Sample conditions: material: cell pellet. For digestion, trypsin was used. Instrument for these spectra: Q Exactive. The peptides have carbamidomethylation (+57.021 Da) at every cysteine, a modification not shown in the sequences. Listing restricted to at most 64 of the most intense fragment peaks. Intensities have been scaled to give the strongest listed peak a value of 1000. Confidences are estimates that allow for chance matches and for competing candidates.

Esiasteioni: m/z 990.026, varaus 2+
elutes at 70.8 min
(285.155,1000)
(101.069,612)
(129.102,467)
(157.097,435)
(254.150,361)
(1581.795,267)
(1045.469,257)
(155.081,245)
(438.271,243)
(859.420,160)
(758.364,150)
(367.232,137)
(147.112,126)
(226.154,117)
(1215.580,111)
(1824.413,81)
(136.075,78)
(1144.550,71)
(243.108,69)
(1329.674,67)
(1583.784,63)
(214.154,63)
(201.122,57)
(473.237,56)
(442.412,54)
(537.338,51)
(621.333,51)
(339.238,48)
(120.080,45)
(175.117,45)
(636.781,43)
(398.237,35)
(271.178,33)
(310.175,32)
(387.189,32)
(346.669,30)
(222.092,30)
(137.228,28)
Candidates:
  GVQLPGVIAVGETGLDYYK, probability 99%
Chemical formula: C91H143N21O28
Theoretical neutral mass: 1978.0411 Da
Matched intensity: 84%
Bonds covered: 11 of 18
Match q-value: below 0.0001
Measured neutral mass: 1978.037 Da
Assignments: 101.069: Imm-Q | 129.102: a2 | 136.075: Imm-Y | 147.112: y1 | 155.081: int PG | 157.097: b2 | 254.150: int PGV | 285.155: b3 | 310.175: y2 | 367.232: int LPGV | 398.237: b4 | 438.271: int VQLP | 473.237: y3 | 537.338: int PGVIAV | 758.364: y6 | 859.420: y7 | 1045.469: y9 | 1144.550: y10 | 1215.580: y11 | 1581.795: y15